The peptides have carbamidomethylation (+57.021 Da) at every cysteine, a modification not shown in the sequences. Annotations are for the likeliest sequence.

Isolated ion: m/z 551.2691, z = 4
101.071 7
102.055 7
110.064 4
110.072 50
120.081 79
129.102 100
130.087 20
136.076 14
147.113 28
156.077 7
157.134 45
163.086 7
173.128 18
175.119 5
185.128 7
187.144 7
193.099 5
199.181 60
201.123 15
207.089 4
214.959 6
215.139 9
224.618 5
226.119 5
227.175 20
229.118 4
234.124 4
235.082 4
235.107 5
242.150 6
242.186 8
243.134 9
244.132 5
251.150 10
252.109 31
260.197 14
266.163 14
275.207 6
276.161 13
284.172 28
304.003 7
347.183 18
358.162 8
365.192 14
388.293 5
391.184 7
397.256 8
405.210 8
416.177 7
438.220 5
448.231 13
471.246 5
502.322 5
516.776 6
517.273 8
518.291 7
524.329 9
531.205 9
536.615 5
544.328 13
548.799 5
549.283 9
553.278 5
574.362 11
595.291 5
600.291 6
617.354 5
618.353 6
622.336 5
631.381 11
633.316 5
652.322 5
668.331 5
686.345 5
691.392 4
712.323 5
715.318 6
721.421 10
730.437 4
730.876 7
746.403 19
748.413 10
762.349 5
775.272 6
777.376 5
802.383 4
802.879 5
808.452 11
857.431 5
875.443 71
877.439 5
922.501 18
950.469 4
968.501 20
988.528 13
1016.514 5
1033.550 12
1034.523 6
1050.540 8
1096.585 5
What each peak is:
y1	147.113
y2	284.172
y3	397.256
y4	544.328
y5	691.392
y6	748.413
y8	968.501
y9	1096.585
y9²⁺	548.799
y10²⁺	622.336
b2	185.128
b6	600.291
b7	715.318
b7²⁺	358.162
y1-H2O	129.102
y1-NH3	130.087
y2-H2O	266.163
a2	157.134
internal KDGN[Deamidated]	416.177
imm. E	102.055
imm. H	110.072
imm. F	120.081
imm. Y	136.076
Leading candidate: AIKDGN[Deamidated]DEDFKGYGFFIHK [90%]
Precursor error: +2.0 ppm | Matched intensity: 40% | Backbone bonds with an ion: 12 of 18 | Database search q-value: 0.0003 | Organism: Helicobacter cinaedi | Neutral mass: 2201.047 Da | Residues whose order the peaks leave open: A1-I2, K3-N6, E8-D9, G12-Y13

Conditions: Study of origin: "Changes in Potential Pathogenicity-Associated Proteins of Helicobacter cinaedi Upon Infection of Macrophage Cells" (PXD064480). In terms of species, the sample is from Helicobacter cinaedi CCUG 18818 = ATCC BAA-847. The enzyme used for digestion was trypsin. For these measurements the instrument was Q Exactive HF.